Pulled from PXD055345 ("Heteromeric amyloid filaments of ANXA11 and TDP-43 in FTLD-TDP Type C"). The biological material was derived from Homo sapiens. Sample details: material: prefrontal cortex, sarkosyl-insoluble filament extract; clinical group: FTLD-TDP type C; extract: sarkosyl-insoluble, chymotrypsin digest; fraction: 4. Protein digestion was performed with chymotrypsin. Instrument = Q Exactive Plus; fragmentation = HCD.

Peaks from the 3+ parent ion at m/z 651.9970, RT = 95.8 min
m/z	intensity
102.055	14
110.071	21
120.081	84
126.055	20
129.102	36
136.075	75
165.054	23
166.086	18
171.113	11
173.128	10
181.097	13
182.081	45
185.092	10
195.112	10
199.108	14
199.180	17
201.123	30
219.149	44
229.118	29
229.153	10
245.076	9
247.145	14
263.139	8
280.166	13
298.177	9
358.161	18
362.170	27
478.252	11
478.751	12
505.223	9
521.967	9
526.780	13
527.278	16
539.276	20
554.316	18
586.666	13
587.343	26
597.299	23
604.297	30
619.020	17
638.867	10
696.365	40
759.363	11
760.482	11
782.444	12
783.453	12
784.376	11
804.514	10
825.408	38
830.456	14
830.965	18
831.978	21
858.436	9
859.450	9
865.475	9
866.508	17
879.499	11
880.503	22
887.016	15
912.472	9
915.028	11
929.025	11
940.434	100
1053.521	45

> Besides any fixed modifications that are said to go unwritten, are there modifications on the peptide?
No modification to report.

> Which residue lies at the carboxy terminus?
Tyrosine [Y].

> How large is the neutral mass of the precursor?
Applying (m/z − 1.00728) × 3 yields 1952.969 Da.

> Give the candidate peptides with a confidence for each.
FVDLEPTVIDEVRTGTY
How sure: 99%
Lower-ranked matches: n/a

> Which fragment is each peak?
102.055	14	immonium E
110.071	21	unknown
120.081	84	immonium F
126.055	20	unknown
129.102	36	unknown
136.075	75	immonium Y
165.054	23	unknown
166.086	18	unknown
171.113	11	internal-PT-CO
173.128	10	internal-TV-CO
181.097	13	internal-PT-H2O
182.081	45	y1
185.092	10	unknown
195.112	10	unknown
199.108	14	internal-PT
199.180	17	unknown
201.123	30	internal-TV
219.149	44	a2
229.118	29	internal-DL
229.153	10	unknown
245.076	9	internal-DE
247.145	14	b2
263.139	8	unknown
280.166	13	internal-PTV-H2O
298.177	9	internal-PTV
358.161	18	internal-DLE
362.170	27	b3
478.252	11	unknown
478.751	12	unknown
505.223	9	unknown
521.967	9	unknown
526.780	13	unknown
527.278	16	unknown
539.276	20	unknown
554.316	18	unknown
586.666	13	unknown
587.343	26	unknown
597.299	23	y5
604.297	30	b5
619.020	17	unknown
638.867	10	unknown
696.365	40	y6
759.363	11	unknown
760.482	11	unknown
782.444	12	unknown
783.453	12	unknown
784.376	11	unknown
804.514	10	unknown
825.408	38	y7
830.456	14	unknown
830.965	18	unknown
831.978	21	unknown
858.436	9	unknown
859.450	9	unknown
865.475	9	unknown
866.508	17	unknown
879.499	11	unknown
880.503	22	unknown
887.016	15	unknown
912.472	9	unknown
915.028	11	unknown
929.025	11	unknown
940.434	100	y8
1053.521	45	y9

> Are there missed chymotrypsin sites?
2, namely after F1 and L4.